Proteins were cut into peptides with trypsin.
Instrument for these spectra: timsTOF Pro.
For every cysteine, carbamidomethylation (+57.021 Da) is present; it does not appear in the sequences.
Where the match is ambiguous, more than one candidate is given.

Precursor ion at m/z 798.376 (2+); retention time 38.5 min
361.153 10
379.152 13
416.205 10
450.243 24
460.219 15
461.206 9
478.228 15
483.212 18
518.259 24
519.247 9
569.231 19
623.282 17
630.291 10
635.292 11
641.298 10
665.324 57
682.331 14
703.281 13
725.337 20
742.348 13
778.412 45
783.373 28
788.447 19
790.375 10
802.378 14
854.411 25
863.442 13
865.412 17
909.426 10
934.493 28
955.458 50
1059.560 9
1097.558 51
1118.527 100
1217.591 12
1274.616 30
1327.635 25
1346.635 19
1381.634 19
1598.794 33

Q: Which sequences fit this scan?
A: SYAGVYTATIDFCK [very high]

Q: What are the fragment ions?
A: 361.15 b4-H2O, 460.22 b5-H2O, 478.23 b5, 569.23 y4, 623.28 b6-H2O, 641.30 b6, 682.33 y5, 742.35 b7, 783.37 y6, 854.41 y7, 955.46 y8, 1118.53 y9, 1217.59 y10, 1274.62 y11, 1327.64 y12-H2O